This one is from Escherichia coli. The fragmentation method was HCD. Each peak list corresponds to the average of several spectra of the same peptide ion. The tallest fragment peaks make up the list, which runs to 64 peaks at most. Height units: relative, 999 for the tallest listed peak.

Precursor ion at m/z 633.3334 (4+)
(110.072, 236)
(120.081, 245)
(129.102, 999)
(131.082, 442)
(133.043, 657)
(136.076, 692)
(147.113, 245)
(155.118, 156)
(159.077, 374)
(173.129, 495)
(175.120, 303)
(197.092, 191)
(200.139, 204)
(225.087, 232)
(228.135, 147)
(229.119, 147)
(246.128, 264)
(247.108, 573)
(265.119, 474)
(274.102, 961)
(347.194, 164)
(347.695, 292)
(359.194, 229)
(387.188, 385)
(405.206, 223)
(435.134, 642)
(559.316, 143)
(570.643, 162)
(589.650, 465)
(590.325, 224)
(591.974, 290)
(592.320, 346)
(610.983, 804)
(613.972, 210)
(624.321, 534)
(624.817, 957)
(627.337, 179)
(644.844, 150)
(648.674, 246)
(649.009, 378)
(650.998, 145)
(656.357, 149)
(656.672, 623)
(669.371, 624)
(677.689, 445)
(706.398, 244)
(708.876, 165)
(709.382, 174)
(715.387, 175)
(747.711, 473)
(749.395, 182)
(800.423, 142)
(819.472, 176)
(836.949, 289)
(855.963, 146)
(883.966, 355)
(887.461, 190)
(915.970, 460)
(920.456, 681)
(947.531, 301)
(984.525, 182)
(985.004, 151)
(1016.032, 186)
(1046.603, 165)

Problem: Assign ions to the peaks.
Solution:
mz,ion
131.082,a2
159.077,b2
175.120,y1
274.102,b3
359.194,a4
387.188,b4
591.974,y15^3+
610.983,y16^3+
644.844,y11^2+
648.674,y17^3+
649.009,y17^3+ M+1
677.689,y18^3+
708.876,y12^2+
709.382,y12^2+ M+1
715.387,y19^3+
800.423,y7
883.966,y16-64^2+
887.461,y15^2+
915.970,y16^2+
1016.032,y18^2+

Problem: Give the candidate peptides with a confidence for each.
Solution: SADLISIGPM[Oxidation]LQGM[Oxidation]RKPVNDLSR (99%)

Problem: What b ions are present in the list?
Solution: b2, b3 and b4.